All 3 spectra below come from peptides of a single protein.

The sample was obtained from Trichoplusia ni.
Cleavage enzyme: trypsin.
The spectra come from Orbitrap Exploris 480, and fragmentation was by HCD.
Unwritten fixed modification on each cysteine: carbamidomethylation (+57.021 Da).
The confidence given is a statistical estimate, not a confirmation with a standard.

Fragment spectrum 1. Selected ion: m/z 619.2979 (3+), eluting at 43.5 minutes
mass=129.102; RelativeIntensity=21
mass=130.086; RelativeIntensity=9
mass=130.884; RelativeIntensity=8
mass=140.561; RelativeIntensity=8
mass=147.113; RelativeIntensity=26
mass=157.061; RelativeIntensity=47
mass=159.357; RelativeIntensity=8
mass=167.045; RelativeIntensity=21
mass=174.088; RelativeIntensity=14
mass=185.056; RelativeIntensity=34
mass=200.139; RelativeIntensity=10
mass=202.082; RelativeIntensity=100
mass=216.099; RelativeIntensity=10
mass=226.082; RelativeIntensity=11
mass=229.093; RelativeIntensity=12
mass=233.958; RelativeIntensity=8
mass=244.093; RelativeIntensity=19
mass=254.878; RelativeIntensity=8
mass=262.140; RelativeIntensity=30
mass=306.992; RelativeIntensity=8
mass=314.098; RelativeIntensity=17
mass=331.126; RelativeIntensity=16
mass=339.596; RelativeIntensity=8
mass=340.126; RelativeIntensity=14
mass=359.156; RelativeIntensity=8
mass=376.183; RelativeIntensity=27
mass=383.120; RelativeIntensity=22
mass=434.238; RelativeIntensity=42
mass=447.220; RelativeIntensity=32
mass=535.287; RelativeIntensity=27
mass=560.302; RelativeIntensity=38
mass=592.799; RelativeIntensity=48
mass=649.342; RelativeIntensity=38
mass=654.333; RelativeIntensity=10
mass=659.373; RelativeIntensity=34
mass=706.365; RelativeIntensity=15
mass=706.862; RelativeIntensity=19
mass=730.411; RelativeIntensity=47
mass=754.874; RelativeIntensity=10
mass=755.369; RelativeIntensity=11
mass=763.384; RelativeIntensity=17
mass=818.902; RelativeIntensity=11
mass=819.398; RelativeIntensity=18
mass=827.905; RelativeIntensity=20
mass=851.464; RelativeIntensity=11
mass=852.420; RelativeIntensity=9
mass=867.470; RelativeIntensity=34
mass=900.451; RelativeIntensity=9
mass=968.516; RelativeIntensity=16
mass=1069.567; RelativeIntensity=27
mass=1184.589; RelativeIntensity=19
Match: SNENNLDTTHAVLANDK, 0.99
Peak assignments: 147.113 y_1; 262.140 y_2; 376.183 y_3; 447.220 y_4; 560.302 y_5; 659.373 y_6; 730.411 y_7; 867.470 y_8; 434.238 y_8(2+); 968.516 y_9; 1069.567 y_10; 535.287 y_10(2+); 1184.589 y_11; 592.799 y_11(2+); 649.342 y_12(2+); 706.365 y_13(2+); 763.384 y_14(2+); 827.905 y_15(2+); 202.082 b_2; 331.126 b_3; 129.102 y_1-H2O; 130.086 y_1-NH3; 359.156 y_3-NH3; 754.874 y_14-NH3(2+); 818.902 y_15-H2O(2+); 819.398 y_15-NH3(2+); 185.056 b_2-NH3; 314.098 b_3-NH3; 174.088 a_2; 216.099 internal NE-CO; 226.082 internal NE-H2O; 229.093 internal NN; 244.093 internal NE; 706.862 y_13(2+) M+1; 755.369 y_14-NH3(2+) M+1

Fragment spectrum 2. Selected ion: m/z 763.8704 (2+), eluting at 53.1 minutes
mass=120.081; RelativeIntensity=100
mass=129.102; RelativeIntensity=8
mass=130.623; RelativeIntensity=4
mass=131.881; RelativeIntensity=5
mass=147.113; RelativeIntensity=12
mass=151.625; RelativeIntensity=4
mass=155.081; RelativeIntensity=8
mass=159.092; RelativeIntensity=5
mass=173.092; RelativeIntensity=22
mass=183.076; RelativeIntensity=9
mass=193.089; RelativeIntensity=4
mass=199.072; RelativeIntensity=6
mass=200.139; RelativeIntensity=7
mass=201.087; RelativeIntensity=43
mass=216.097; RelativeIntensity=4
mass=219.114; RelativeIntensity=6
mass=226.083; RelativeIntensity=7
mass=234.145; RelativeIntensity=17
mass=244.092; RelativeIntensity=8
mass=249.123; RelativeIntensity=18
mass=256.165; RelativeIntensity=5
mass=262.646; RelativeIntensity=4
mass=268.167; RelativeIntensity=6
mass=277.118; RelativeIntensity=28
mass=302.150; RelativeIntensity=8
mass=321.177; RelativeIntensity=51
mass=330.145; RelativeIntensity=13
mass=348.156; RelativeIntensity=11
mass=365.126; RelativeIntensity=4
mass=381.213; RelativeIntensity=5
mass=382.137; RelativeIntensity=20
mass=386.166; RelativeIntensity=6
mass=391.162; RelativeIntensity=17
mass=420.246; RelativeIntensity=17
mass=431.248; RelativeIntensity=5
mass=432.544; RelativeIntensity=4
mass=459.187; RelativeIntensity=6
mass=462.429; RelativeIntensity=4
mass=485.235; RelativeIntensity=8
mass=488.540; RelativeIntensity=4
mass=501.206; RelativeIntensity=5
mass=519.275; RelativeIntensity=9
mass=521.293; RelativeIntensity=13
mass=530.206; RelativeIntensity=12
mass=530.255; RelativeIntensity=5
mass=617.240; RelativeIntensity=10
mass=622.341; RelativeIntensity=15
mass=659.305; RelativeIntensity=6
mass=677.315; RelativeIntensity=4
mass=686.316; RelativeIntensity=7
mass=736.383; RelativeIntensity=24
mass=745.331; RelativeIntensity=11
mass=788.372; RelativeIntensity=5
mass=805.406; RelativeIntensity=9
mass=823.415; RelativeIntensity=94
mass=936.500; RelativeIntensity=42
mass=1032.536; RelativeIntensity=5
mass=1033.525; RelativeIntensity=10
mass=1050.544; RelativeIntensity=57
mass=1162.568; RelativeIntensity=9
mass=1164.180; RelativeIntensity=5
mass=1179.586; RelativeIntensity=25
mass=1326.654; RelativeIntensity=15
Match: EAFENLSNTTVSSK, 0.99
Peak assignments: 147.113 y_1; 234.145 y_2; 321.177 y_3; 420.246 y_4; 521.293 y_5; 622.341 y_6; 736.383 y_7; 823.415 y_8; 936.500 y_9; 1050.544 y_10; 1179.586 y_11; 1326.654 y_12; 201.087 b_2; 348.156 b_3; 129.102 y_1-H2O; 805.406 y_8-H2O; 1032.536 y_10-H2O; 1033.525 y_10-NH3; 1162.568 y_11-NH3; 183.076 b_2-H2O; 330.145 b_3-H2O; 459.187 b_4-H2O; 686.316 b_6-H2O; 173.092 a_2; 216.097 internal NT; 219.114 internal AF; 226.083 internal EN-H2O; 244.092 internal EN; 249.123 internal FE-CO; 277.118 internal FE; 391.162 internal FEN; 120.081 F immonium

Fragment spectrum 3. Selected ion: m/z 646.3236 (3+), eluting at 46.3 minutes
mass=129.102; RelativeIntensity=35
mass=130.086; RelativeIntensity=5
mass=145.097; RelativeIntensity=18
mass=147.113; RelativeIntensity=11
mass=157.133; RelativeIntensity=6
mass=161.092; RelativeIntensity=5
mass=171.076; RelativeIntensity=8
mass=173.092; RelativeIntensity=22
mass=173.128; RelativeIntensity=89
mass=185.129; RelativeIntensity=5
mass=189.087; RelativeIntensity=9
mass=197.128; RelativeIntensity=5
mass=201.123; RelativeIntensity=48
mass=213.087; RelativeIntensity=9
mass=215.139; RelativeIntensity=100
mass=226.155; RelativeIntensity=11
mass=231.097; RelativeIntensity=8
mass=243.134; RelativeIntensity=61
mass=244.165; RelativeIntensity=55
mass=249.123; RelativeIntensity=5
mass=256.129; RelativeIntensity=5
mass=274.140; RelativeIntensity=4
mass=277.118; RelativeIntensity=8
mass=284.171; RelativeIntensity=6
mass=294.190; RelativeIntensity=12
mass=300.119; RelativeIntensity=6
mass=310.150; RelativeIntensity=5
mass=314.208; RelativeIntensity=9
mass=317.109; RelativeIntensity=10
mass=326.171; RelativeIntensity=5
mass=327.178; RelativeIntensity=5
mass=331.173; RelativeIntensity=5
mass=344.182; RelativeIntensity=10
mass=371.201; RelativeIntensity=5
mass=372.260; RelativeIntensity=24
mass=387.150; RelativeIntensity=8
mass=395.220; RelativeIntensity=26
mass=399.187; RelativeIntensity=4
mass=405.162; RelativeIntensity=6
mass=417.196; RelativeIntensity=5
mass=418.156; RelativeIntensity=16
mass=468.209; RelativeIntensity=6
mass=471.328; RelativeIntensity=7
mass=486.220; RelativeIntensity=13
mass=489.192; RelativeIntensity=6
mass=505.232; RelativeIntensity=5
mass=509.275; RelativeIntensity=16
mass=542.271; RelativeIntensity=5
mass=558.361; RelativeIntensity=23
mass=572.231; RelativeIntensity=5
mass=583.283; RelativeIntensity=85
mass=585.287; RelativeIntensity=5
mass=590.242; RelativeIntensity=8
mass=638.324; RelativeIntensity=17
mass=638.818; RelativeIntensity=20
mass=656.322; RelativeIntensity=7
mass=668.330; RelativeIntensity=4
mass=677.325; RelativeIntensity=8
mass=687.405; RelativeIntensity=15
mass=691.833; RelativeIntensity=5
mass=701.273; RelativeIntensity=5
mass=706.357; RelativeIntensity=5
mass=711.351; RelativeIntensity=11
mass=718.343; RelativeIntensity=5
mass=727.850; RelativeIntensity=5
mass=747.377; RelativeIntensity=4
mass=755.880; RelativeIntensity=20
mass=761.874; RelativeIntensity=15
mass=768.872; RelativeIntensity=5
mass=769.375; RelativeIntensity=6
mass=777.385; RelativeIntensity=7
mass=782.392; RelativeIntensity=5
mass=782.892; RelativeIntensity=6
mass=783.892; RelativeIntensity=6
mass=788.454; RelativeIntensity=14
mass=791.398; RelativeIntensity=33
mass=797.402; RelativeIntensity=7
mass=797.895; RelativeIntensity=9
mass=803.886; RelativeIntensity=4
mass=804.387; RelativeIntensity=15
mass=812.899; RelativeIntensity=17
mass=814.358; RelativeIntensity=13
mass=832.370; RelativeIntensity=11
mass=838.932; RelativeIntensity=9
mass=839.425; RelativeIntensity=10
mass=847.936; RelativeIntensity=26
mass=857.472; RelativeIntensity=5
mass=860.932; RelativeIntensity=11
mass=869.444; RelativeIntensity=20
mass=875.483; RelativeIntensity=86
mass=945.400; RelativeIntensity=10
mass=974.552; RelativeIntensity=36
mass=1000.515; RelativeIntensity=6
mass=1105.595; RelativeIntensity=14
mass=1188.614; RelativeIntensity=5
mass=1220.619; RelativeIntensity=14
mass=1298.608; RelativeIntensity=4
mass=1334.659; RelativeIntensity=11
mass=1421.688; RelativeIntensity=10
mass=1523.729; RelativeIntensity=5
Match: IETATSNDMVSTESVKPK, 0.99
Peak assignments: 147.113 y_1; 244.165 y_2; 372.260 y_3; 471.328 y_4; 558.361 y_5; 687.405 y_6; 788.454 y_7; 875.483 y_8; 974.552 y_9; 1105.595 y_10; 1220.619 y_11; 1334.659 y_12; 1421.688 y_13; 711.351 y_13(2+); 761.874 y_14(2+); 243.134 b_2; 344.182 b_3; 832.370 b_8; 129.102 y_1-H2O; 130.086 y_1-NH3; 226.155 y_2-H2O; 857.472 y_8-H2O; 326.171 b_3-H2O; 585.287 b_6-H2O; 814.358 b_8-H2O; 945.400 b_9-H2O; 215.139 a_2; 256.129 internal TAT-H2O; 274.140 internal TAT; 317.109 internal SND; 405.162 internal STES; 417.196 internal VSTE; 418.156 internal TSND

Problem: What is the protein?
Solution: Uncharacterized protein LOC113504913 (LOC113504913, A0A7E5WSE6).